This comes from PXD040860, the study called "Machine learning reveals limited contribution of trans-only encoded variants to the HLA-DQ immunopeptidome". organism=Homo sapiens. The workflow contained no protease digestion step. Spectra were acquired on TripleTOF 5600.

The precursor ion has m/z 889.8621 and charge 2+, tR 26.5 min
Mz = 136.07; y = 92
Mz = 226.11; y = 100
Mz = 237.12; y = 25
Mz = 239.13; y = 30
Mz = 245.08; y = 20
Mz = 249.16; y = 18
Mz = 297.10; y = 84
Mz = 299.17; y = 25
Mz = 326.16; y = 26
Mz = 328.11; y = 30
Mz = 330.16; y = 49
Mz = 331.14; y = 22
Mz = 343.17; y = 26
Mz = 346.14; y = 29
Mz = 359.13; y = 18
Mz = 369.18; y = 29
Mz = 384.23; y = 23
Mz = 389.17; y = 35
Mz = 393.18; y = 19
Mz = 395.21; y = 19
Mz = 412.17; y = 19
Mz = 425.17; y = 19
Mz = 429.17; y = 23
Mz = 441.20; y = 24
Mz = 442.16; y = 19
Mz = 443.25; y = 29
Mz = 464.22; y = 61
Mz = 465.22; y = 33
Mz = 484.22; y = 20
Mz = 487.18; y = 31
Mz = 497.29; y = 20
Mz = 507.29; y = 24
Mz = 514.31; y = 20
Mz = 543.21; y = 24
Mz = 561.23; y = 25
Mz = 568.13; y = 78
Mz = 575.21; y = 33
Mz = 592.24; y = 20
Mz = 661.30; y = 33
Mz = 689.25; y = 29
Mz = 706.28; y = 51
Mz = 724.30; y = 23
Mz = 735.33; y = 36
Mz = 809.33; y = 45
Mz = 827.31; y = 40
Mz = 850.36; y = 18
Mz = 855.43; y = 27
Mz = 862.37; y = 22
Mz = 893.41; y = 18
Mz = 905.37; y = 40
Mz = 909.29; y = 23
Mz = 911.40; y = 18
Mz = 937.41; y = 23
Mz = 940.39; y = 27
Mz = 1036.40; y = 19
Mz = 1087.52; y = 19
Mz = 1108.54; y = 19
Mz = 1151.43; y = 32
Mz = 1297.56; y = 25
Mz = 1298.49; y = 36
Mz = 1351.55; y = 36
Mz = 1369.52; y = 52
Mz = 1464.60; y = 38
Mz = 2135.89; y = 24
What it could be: {"NTDETYCIDNEALYD": 0.98}
Calculated monoisotopic mass: 1777.6989 Da
Error: +6.1 ppm
Bond coverage: 8 of 14
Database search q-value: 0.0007
Observed mass: 1777.710 Da
Stretches of unproven order: N1-D3, E4-T5, D9-E11, Y14-D15
Interpreted peaks: 136.07 is immonium Y, 297.10 is y2, 331.14 is b3, 343.17 is int IDN, 359.13 is int DNE, 442.16 is b4-H2O, 543.21 is b5-H2O, 561.23 is b5, 592.24 is y5-H2O, 706.28 is b6-H2O, 724.30 is b6, 827.31 is b7, 940.39 is b8, 1151.43 is b10-H2O, 1298.49 is b11, 1351.55 is b12-H2O, 1369.52 is b12, 1464.60 is b13-H2O
Apparently also in the isolation window: LSELVQAVSDPSSPQYG, 2+, precursor 888.94. Ions: 443.25 is b4, 464.22 is y4, 735.33 is y7, 937.41 is y9